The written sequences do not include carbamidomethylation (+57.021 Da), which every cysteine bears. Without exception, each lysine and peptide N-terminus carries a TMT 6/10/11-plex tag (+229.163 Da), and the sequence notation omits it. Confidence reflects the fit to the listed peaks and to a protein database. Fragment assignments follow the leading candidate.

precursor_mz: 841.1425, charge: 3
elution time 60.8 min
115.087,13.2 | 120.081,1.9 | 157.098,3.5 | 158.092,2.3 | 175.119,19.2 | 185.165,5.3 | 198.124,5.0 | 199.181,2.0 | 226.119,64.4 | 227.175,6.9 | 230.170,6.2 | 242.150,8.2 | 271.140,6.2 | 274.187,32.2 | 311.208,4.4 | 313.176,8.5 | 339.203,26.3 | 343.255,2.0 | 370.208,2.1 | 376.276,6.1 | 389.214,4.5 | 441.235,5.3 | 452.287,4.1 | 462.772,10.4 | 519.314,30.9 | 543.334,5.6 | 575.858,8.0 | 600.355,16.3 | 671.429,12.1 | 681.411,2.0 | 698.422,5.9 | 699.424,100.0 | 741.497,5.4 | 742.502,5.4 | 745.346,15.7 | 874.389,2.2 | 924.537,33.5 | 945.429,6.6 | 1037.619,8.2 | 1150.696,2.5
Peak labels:
mz,ion
175.119,y1
274.187,y2
389.214,y3
745.346,y7
874.389,y8
945.429,y9
343.255,b1
543.334,b3
600.355,b4
699.424,b5
924.537,b7
1037.619,b8
1150.696,b9
158.092,y1-NH3
681.411,b5-H2O
671.429,a5
157.098,internal GV
198.124,internal PQ-CO
199.181,internal LL-CO
226.119,internal PQ
227.175,internal LL
242.150,internal QL
339.203,internal PQL
452.287,internal PQLL
230.170,whole tag
Putative peptide: IAEGVPQLLIVLTAEPSGDDVR
Probability correct: 99%
Could also be: none in contention
Mods: only the fixed ones
Calculated monoisotopic mass: 2520.4002 Da
Bond coverage: 13 of 21
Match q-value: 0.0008
From protein: Collagen alpha-3(VI) chain (Col6a3, E9PWQ3)
Protein positions: 1125-1146
Protein's organism: Mus musculus
Measured neutral mass: 2520.406 Da

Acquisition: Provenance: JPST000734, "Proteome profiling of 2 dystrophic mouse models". organism=Mus musculus. The peptides come from proteins digested with trypsin. Tandem mass spectra were obtained on Q Exactive by means of HCD fragmentation.